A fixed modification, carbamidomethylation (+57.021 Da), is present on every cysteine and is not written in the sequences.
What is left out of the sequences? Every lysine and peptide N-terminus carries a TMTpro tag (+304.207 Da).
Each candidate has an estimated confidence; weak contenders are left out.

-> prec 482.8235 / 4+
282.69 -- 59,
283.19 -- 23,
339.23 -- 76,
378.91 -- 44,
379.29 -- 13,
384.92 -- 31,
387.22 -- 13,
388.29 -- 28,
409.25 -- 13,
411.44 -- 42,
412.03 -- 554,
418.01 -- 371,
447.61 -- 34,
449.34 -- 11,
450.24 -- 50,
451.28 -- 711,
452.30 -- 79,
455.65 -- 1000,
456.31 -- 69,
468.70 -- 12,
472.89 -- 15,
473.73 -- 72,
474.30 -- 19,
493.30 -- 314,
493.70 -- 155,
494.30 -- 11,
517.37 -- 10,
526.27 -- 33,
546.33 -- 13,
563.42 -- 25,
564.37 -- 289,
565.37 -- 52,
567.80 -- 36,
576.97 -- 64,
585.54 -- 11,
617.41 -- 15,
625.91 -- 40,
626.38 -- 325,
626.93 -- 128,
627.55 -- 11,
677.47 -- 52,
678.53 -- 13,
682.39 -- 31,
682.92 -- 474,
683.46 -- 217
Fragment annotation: 451.28: y1, 564.37: y2, 677.47: y3, 526.27: b4 2+, 576.97: b5 2+, 626.38: b6 2+, 682.92: b7 2+, 452.30: y1 isotope, 565.37: y2 isotope, 678.53: y3 isotope
Best candidate: KQSVTVLLK [high]
Modifications: only the fixed ones; Formula: C70[13C]21H161N15[15N]6O22; Precursor mass error: -0.1 ppm; Bonds covered: 5 of 8; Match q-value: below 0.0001; From protein: DNA-directed RNA polymerase subunit beta (rpoB, A0A291QE99); Species: Streptomyces formicae; Residues whose order the peaks leave open: K1-V4

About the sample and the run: The sample was sourced from Streptomyces formicae. Conditions of this sample: material: whole-cell biomass; medium: SFM agar; time: 5 days growth. Proteolysis: trypsin. MS instrument: Orbitrap Eclipse | fragmentation: CID. Fragment masses are of low resolution, good to about 0.5 m/z.